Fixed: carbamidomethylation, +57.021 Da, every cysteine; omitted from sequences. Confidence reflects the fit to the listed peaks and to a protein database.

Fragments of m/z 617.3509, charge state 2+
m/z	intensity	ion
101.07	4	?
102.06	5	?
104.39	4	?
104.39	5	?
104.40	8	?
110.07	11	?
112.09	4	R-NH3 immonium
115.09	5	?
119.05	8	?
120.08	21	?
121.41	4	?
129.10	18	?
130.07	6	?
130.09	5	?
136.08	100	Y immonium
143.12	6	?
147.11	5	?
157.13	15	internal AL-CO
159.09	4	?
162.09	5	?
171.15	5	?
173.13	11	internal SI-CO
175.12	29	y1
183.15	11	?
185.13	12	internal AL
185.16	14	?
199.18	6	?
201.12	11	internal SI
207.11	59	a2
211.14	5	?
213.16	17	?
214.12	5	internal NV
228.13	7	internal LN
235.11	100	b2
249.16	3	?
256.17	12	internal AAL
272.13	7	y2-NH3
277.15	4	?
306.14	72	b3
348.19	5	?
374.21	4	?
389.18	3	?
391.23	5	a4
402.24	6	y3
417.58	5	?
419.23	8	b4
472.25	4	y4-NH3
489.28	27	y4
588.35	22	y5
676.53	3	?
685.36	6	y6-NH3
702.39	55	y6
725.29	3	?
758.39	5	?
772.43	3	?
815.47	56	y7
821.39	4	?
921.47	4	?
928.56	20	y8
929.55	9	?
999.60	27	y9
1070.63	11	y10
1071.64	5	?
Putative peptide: YAALLNVSINR
Certainty: 0.99
Modified residues: none
Elemental formula: C55H92N16O16
Calculated monoisotopic mass: 1232.6877 Da
Error: -0.4 ppm
Backbone bonds with an ion: 9 of 10
Protein match: Histidine phosphatase superfamily (Branch 1) (L490_1223, A0ABR4R7R8)
Protein positions: 175-185
Taxon: Bordetella bronchiseptica

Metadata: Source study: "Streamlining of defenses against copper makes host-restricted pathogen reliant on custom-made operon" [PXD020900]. Derived from Bordetella bronchiseptica. Sample details: material: cells; medium: Stainer-Scholte medium. Digestion: trypsin. The spectra were recorded on Q Exactive.